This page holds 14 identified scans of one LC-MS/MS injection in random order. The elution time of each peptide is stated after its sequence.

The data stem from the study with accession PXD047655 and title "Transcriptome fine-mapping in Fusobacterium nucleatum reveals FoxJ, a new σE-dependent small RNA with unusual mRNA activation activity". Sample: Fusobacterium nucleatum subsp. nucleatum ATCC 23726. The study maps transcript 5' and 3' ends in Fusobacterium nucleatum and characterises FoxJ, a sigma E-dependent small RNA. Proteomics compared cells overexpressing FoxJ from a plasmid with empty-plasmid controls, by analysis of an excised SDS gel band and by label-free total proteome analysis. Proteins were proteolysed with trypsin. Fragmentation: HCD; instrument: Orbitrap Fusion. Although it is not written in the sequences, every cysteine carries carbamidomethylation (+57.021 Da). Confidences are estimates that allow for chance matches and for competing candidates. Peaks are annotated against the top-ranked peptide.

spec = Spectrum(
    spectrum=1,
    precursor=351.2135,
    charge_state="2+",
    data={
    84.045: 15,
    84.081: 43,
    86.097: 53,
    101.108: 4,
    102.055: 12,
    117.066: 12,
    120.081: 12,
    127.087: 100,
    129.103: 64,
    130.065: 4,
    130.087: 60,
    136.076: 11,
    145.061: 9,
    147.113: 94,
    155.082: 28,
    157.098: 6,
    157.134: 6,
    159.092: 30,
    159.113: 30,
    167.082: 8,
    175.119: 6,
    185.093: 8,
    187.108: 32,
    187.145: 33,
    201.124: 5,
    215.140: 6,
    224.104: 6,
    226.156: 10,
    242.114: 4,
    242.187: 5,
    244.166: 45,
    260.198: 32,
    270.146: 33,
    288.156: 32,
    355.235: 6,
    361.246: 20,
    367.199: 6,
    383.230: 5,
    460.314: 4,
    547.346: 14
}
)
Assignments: y1 at 147.113 | y2 at 260.198 | y3 at 361.246 | y4 at 460.314 | y5 at 547.346 | b2 at 155.082 | b3 at 242.114 | y1-H2O at 129.103 | y1-NH3 at 130.087 | y2-H2O at 242.187 | b3-H2O at 224.104 | a2 at 127.087 | PS-CO internal at 157.098 | SV-CO internal at 159.113 | PS-H2O internal at 167.082 | PS internal at 185.093 | SV internal at 187.108 | TI-CO internal at 187.145 | VT internal at 201.124 | TI internal at 215.140 | SVT-H2O internal at 270.146 | SVT internal at 288.156 | imm(K-NH3) at 84.081 | imm(L/I) at 86.097 | imm(K) at 101.108
Likeliest peptide: GPSVTIK (prob. 99%)
Elution time: 38.9 minutes

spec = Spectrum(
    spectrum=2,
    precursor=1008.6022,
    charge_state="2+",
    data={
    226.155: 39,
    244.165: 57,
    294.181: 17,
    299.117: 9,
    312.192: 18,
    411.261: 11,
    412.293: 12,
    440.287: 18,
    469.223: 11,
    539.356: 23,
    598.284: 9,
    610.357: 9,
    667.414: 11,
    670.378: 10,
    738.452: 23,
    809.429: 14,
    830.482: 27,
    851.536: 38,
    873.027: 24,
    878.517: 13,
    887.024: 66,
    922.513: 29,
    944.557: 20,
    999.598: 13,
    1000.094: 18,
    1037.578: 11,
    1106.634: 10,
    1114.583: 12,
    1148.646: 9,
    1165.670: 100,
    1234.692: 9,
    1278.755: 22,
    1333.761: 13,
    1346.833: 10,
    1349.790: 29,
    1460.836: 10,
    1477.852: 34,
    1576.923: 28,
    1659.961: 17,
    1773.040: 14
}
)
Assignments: y2 at 244.165 | y6 at 670.378 | y10 at 1165.670 | y11 at 1278.755 | y12 at 1349.790 | y13 at 1477.852 | y14 at 1576.923 | y17++ at 944.557 | b2 at 226.155 | b4 at 440.287 | b5 at 539.356 | b6 at 667.414 | b7 at 738.452 | b8 at 851.536 | b12 at 1346.833 | b15 at 1659.961 | b15++ at 830.482 | b16 at 1773.040 | b16++ at 887.024 | y10-NH3 at 1148.646 | y13-NH3 at 1460.836 | b16-NH3++ at 878.517 | a4 at 412.293 | prec-H2O++ at 999.598 | prec-NH3++ at 1000.094 | PTI-H2O internal at 294.181 | PTI internal at 312.192 | PTIV internal at 411.261 | PTIVQA internal at 610.357
Likeliest peptide: KPTIVQAIPNRKPSEIPK (prob. 99%)
Elution time: 54.8 minutes

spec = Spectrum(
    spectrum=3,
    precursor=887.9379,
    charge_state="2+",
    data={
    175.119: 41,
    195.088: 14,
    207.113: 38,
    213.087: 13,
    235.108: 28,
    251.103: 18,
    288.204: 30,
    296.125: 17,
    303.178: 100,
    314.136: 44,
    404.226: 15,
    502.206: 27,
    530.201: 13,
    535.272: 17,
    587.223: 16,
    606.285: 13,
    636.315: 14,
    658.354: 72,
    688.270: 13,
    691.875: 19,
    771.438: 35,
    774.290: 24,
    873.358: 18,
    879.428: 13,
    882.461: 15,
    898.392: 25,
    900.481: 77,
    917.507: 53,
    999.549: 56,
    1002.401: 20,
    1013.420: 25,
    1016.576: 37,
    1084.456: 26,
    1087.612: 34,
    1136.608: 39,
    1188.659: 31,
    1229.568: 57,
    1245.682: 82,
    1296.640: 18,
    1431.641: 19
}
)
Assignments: y1 at 175.119 | y3 at 303.178 | y9 at 917.507 | y10 at 1016.576 | y11 at 1087.612 | y12 at 1188.659 | y13 at 1245.682 | y14++ at 691.875 | b4 at 530.201 | b5 at 587.223 | b6 at 688.270 | y9-NH3 at 900.481 | y10-NH3 at 999.549 | a2 at 251.103 | a4 at 502.206 | prec-NH3++ at 879.428 | HG internal at 195.088
Likeliest peptide: DYNHGTAVSSIIVDGAR (prob. 99%)
Elution time: 74.3 minutes

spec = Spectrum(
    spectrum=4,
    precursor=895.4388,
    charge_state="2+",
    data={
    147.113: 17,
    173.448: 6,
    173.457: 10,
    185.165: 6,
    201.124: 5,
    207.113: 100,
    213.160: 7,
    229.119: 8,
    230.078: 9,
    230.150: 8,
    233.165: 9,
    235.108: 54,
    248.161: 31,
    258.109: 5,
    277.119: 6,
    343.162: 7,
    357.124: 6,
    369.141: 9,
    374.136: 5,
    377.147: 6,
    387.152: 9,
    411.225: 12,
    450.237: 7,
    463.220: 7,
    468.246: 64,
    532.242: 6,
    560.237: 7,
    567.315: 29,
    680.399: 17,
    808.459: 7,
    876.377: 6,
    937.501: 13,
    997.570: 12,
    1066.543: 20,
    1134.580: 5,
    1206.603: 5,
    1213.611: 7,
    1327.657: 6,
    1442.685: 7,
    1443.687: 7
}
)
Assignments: y1 at 147.113 | y2 at 248.161 | y3 at 411.225 | y4 at 468.246 | y5 at 567.315 | y6 at 680.399 | y7 at 808.459 | y8 at 937.501 | y9 at 1066.543 | y10 at 1213.611 | y11 at 1327.657 | y12 at 1442.685 | b2 at 235.108 | b4 at 463.220 | y2-H2O at 230.150 | y4-H2O at 450.237 | b5-NH3 at 560.237 | a2 at 207.113 | LV-CO internal at 185.165 | ID-CO internal at 201.124 | LV internal at 213.160 | ID internal at 229.119 | DN internal at 230.078 | EQ internal at 258.109 | FE internal at 277.119 | IDN internal at 343.162 | EEQ-H2O internal at 369.141 | DNF internal at 377.147 | EEQ internal at 387.152 | y12 iso1 at 1443.687
Likeliest peptide: SFIDNFEEQLVGYTK (prob. 99%)
Elution time: 120.3 minutes

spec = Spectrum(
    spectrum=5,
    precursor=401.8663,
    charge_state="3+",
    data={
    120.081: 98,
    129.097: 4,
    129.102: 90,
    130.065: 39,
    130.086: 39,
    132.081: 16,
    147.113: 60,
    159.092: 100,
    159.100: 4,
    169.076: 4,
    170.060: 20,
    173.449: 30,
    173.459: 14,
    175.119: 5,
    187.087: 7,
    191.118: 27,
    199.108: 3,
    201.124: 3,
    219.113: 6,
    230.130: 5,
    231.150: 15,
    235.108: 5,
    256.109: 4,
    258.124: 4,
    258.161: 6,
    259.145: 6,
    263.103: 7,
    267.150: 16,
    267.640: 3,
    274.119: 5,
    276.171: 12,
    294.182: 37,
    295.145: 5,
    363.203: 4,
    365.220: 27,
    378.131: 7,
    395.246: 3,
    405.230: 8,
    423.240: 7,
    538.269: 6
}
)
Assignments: y1 at 147.113 | y2 at 294.182 | y3 at 365.220 | b2 at 276.171 | b3 at 423.240 | b4 at 538.269 | y1-H2O at 129.102 | y1-NH3 at 130.086 | y4-NH3++ at 267.640 | b2-H2O at 258.161 | b2-NH3 at 259.145 | b3-H2O at 405.230 | a3 at 395.246 | AF-CO internal at 191.118 | AF internal at 219.113 | WA-CO internal at 230.130 | FD-CO internal at 235.108 | WA internal at 258.124 | FD internal at 263.103 | FF-CO internal at 267.150 | FF internal at 295.145 | FDD internal at 378.131 | imm(F) at 120.081 | imm(W) at 159.092
Likeliest peptide: KFFDDWAFK (prob. 99%)
Elution time: 93.2 minutes

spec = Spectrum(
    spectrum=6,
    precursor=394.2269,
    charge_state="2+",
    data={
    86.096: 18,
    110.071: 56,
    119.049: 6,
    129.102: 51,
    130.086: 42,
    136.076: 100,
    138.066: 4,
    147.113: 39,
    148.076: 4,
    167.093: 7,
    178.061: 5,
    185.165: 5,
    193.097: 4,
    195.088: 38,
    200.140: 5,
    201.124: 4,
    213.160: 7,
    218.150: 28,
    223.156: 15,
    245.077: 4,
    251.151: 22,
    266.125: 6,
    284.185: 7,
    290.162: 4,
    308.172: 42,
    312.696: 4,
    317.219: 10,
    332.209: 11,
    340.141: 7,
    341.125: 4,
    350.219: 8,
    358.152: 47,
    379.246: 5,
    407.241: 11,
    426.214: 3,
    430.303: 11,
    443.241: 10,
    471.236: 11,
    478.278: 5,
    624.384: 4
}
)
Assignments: y1 at 147.113 | y2 at 218.150 | y3 at 317.219 | y4 at 430.303 | y5++ at 284.185 | y6 at 624.384 | y6++ at 312.696 | b3 at 358.152 | b4 at 471.236 | y1-H2O at 129.102 | y1-NH3 at 130.086 | y2-H2O at 200.140 | y2-NH3 at 201.124 | b3-H2O at 340.141 | a2 at 193.097 | a4 at 443.241 | GH-CO internal at 167.093 | LV-CO internal at 185.165 | GH internal at 195.088 | LV internal at 213.160 | HL-CO internal at 223.156 | HL internal at 251.151 | GHL internal at 308.172 | HLV internal at 350.219 | GHLV internal at 407.241 | imm(L/I) at 86.096 | imm(H) at 110.071 | imm(Y) at 136.076
Likeliest peptide: YGHLVAK (prob. 99%)
Elution time: 29.9 minutes

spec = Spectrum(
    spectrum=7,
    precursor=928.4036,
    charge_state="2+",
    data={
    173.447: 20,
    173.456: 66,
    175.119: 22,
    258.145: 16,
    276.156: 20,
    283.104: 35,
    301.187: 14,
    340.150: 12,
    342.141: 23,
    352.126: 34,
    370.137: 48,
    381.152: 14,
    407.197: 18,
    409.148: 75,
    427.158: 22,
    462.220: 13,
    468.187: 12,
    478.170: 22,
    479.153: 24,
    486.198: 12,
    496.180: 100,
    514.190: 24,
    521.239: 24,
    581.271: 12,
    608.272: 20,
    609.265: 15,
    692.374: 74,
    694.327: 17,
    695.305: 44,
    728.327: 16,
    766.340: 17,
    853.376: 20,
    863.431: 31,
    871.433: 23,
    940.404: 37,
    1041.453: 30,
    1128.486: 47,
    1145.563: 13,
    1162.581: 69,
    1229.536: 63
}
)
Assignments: y2 at 276.156 | y3 at 407.197 | y4 at 521.239 | y5 at 608.272 | y6 at 695.305 | y7 at 766.340 | y8 at 853.376 | y9 at 940.404 | y10 at 1041.453 | y11 at 1128.486 | y12 at 1229.536 | b3 at 283.104 | b4 at 370.137 | b5 at 427.158 | b6 at 514.190 | b8 at 728.327 | y2-H2O at 258.145 | b4-H2O at 352.126 | b5-H2O at 409.148 | b6-H2O at 496.180 | b7-H2O at 609.265 | a4 at 342.141 | a6 at 486.198
Likeliest peptide: (pyro)-QGNSGSITSTSSASSNMEK (prob. 99%)
Elution time: 49.0 minutes

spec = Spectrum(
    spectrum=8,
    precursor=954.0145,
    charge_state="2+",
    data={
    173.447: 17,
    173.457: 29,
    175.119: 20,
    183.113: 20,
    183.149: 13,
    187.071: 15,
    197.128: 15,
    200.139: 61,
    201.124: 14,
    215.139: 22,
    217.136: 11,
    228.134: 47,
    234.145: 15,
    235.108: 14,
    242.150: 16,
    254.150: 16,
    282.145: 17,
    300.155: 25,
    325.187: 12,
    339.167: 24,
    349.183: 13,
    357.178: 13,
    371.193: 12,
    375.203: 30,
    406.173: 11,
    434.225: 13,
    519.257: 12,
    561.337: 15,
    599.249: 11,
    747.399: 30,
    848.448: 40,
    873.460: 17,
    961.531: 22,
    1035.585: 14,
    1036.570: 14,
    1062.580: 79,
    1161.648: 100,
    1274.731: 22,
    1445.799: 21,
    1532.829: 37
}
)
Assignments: y1 at 175.119 | y3 at 349.183 | y5 at 561.337 | y7 at 747.399 | y8 at 848.448 | y9 at 961.531 | y10 at 1062.580 | y11 at 1161.648 | y12 at 1274.731 | y14 at 1445.799 | y15 at 1532.829 | b2 at 228.134 | b3 at 375.203 | b5 at 519.257 | a2 at 200.139 | VT-H2O internal at 183.113 | GE internal at 187.071 | TL-H2O internal at 197.128 | VT internal at 201.124 | TL internal at 215.139 | FS internal at 235.108 | GEL-H2O internal at 282.145 | GEL internal at 300.155 | FSGN internal at 406.173
Likeliest peptide: NLFSGNIVTLTGELVSSR (prob. 99%)
Elution time: 127.3 minutes

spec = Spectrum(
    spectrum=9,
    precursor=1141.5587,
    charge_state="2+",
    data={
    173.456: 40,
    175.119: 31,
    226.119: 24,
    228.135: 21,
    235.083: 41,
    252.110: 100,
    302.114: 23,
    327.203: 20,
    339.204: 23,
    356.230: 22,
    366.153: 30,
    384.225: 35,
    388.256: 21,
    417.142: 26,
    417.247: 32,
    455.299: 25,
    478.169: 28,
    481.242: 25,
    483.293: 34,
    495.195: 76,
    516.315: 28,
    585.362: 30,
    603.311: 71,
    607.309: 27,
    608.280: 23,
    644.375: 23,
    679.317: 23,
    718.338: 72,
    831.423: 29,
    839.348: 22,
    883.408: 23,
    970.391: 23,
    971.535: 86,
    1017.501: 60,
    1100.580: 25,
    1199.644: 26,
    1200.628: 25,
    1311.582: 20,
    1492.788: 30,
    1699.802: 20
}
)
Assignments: y4 at 388.256 | y6 at 516.315 | y7 at 644.375 | y10 at 971.535 | y11 at 1100.580 | y12 at 1199.644 | b2 at 252.110 | b3 at 366.153 | b4 at 495.195 | b5 at 608.280 | b6 at 679.317 | b7 at 839.348 | b8 at 970.391 | b11 at 1311.582 | b2-NH3 at 235.083 | b4-NH3 at 478.169 | VQ internal at 228.135
Likeliest peptide: NHNEIACMIVEPMVQGAAGIK (prob. 99%)
Elution time: 101.9 minutes

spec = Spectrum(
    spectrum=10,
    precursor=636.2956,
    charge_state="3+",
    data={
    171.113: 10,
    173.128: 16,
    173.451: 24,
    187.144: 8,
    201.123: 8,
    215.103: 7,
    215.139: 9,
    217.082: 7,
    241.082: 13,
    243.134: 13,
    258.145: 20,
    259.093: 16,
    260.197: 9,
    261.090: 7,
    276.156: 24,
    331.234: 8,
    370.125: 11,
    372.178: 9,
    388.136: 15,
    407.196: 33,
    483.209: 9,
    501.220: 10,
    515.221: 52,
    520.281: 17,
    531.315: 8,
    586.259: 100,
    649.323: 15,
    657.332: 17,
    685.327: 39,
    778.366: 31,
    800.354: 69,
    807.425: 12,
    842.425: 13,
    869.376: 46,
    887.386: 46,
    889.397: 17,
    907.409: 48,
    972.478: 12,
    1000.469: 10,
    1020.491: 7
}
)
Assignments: y2 at 276.156 | y3 at 407.196 | y4 at 520.281 | y5 at 649.323 | y6 at 778.366 | y7 at 907.409 | y8 at 1020.491 | b4 at 515.221 | b5 at 586.259 | b6 at 685.327 | b7 at 800.354 | b8 at 887.386 | b9 at 1000.469 | y2-H2O at 258.145 | y7-H2O at 889.397 | b8-H2O at 869.376 | a6 at 657.332 | a9 at 972.478 | AV internal at 171.113 | SL-CO internal at 173.128 | SL internal at 201.123 | VD internal at 215.103 | LE-CO internal at 215.139 | EE-H2O internal at 241.082 | LE internal at 243.134 | EE internal at 259.093 | ME internal at 261.090 | EEE-H2O internal at 370.125 | LEE internal at 372.178 | EEE internal at 388.136 | LEEE internal at 501.220
Likeliest peptide: NREDAVDSLEEELMEK (prob. 99%)
Elution time: 96.7 minutes

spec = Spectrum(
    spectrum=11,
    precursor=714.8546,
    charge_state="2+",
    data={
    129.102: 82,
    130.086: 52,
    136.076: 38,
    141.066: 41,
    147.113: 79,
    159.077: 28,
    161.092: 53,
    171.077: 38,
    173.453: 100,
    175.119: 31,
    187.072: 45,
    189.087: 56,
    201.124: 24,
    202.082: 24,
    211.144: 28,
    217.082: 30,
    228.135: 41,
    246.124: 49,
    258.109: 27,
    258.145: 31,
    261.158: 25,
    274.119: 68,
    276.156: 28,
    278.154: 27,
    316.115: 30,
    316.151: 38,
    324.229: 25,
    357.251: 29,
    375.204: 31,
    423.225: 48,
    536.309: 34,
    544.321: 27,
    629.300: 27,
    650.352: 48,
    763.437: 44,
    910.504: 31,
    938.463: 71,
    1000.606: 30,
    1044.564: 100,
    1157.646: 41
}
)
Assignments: y1 at 147.113 | y2 at 276.156 | y3 at 423.225 | y4 at 536.309 | y5 at 650.352 | y6 at 763.437 | y7 at 910.504 | b2 at 189.087 | y1-H2O at 129.102 | y1-NH3 at 130.086 | y2-H2O at 258.145 | b2-H2O at 171.077 | b3-H2O at 258.109 | a2 at 161.092 | NFL internal at 375.204
Likeliest peptide: TSSENFLNLFEK (prob. 99%)
Elution time: 108.9 minutes

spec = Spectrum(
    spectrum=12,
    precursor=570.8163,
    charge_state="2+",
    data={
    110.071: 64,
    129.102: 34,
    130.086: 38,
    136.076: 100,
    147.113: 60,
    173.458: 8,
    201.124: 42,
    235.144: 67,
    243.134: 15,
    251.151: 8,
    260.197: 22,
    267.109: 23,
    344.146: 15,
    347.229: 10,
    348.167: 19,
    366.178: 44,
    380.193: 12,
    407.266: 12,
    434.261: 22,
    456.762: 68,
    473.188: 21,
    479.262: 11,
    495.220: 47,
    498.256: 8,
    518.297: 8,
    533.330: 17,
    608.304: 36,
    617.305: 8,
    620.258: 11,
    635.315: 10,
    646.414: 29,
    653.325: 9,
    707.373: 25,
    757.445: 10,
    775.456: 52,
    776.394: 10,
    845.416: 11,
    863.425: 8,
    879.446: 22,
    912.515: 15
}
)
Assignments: y1 at 147.113 | y2 at 260.197 | y3 at 347.229 | y4 at 434.261 | y5 at 533.330 | y6 at 646.414 | y7 at 775.456 | y8 at 912.515 | y8++ at 456.762 | b3 at 366.178 | b4 at 495.220 | b5 at 608.304 | b6 at 707.373 | y1-H2O at 129.102 | y1-NH3 at 130.086 | y7-H2O at 757.445 | b3-H2O at 348.167 | b7-H2O at 776.394 | b8-H2O at 863.425 | a2 at 201.124 | EL internal at 243.134 | LH internal at 251.151 | HE internal at 267.109 | LHE internal at 380.193 | HELV internal at 479.262 | imm(H) at 110.071
Likeliest peptide: DLHELVSSIK (prob. 99%)
Elution time: 84.7 minutes

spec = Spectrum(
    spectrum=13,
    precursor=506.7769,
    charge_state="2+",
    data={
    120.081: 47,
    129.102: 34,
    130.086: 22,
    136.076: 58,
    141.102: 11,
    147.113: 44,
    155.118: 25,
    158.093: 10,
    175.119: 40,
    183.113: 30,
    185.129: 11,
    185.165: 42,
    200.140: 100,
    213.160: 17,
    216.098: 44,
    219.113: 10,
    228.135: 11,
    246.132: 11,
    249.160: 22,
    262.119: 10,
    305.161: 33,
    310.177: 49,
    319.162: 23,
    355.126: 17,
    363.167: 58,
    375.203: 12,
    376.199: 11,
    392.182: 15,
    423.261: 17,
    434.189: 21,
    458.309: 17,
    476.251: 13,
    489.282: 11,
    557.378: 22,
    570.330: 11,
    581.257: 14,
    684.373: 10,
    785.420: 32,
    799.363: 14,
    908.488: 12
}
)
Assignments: y1 at 147.113 | y2 at 310.177 | y3 at 423.261 | y4 at 570.330 | y5 at 684.373 | y6 at 785.420 | b2 at 228.135 | y1-H2O at 129.102 | y1-NH3 at 130.086 | a2 at 200.140 | TNF internal at 363.167 | NFL internal at 375.203 | LTNF internal at 476.251 | imm(F) at 120.081 | imm(Y) at 136.076
Likeliest peptide: NLTNFLYK (prob. 99%)
Elution time: 84.9 minutes

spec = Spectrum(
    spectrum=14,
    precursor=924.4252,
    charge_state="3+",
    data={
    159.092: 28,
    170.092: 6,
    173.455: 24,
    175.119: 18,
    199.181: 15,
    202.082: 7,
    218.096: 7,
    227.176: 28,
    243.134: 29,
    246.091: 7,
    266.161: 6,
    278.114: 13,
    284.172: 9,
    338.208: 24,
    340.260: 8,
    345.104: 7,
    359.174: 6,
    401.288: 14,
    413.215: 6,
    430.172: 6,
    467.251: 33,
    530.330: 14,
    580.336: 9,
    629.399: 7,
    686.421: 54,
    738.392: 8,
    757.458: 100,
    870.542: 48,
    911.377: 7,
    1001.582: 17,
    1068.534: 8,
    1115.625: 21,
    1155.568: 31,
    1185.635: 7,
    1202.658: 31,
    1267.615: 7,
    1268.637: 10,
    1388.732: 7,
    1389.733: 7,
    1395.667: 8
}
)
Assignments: y1 at 175.119 | y3 at 401.288 | y4 at 530.330 | y5 at 629.399 | y6 at 686.421 | y7 at 757.458 | y8 at 870.542 | y9 at 1001.582 | y10 at 1115.625 | y11 at 1202.658 | y12 at 1388.732 | b2 at 278.114 | b7 at 911.377 | y11-NH3 at 1185.635 | LL-CO internal at 199.181 | SN internal at 202.082 | NM-CO internal at 218.096 | LL internal at 227.176 | EL internal at 243.134 | NM internal at 246.091 | GGDD internal at 345.104 | NMI internal at 359.174 | DQW internal at 430.172 | imm(W) at 159.092 | y12 iso1 at 1389.733
Likeliest peptide: YNCTMQLGGDDQWSNMIAGVELLR (prob. 99%)
Elution time: 128.8 minutes